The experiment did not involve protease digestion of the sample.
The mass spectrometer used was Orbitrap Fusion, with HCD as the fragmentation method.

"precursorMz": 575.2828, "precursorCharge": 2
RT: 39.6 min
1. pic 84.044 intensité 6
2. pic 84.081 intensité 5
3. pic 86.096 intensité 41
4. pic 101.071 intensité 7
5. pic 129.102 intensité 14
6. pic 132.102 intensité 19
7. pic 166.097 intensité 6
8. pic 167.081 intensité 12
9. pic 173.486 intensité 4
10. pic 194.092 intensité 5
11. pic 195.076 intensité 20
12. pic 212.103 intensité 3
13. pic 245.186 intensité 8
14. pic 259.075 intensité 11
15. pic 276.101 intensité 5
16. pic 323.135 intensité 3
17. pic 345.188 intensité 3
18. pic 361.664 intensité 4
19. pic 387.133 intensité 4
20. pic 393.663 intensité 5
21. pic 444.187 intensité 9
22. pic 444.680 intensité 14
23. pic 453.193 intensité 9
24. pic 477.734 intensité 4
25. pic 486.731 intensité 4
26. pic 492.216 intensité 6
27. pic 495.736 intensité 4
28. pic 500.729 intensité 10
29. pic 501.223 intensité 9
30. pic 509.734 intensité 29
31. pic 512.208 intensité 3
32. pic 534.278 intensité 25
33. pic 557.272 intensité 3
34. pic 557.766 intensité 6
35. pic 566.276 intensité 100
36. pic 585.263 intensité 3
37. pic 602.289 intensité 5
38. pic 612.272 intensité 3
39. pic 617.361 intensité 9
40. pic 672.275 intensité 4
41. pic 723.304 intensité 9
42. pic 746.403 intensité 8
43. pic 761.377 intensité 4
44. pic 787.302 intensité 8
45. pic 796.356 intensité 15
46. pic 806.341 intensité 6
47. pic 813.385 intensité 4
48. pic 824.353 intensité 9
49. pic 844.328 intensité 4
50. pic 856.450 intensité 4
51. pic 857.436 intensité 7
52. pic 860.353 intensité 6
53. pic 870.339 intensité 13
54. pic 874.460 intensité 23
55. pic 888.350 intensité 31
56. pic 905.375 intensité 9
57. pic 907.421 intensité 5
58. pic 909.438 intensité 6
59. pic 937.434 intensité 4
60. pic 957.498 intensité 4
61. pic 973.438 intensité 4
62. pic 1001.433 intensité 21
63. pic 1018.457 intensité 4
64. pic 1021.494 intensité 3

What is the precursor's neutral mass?
The neutral mass is 1148.551 Da, from (m/z − 1.00728) × 2.

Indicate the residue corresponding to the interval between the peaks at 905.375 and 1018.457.
It works out to 113.082, which fits leucine or isoleucine (L/I) (residue mass 113.084).

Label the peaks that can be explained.
| m/z | ion |
|---|---|
| 132.102 | y1+ +L |
| 245.186 | y2+ +L |
| 617.361 | y5+ +RDT |
| 746.403 | y6+ +E |
| 874.460 | y7+ +Q |
| 1021.494 | y8+ +M(ox) |
| 276.101 | b2+ +QM(ox) |
| 905.375 | b7+ |
| 453.193 | b7++ |
| 1018.457 | b8+ +L |
| 509.734 | b8++ |
| 856.450 | y7-H2O+ |
| 857.436 | y7-NH3+ |
| 957.498 | y8-CH4SO+ |
| 212.103 | b2-CH4SO+ |
| 259.075 | b2-NH3+ |
| 387.133 | b3-NH3+ |
| 672.275 | b5-NH3+ |
| 787.302 | b6-NH3+ |
| 393.663 | b6-H2O++ |
| 888.350 | b7-NH3+ |
| 444.187 | b7-H2O++ |
| 444.680 | b7-NH3++ |
| 1001.433 | b8-NH3+ |
| 500.729 | b8-H2O++ |
| 501.223 | b8-NH3++ |
| 101.071 | a1+ |
| 566.276 | prec-H2O++ |
| 84.044 | imm(E-H2O) |
| 86.096 | imm(L/I) |

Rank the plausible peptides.
QM(ox)QERDTLL, probability 0.99

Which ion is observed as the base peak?
The peak at m/z 566.276 comes from prec-H2O++, that is, the whole peptide after loss of water.

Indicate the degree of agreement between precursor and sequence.
Calc. m/z 575.2821, error +1.3 ppm.

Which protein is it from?
Indoleamine 2,3-dioxygenase 1 (IDO1, P14902), residues 189 to 197.

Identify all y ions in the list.
y1, y2, y5, y6, y7 and y8.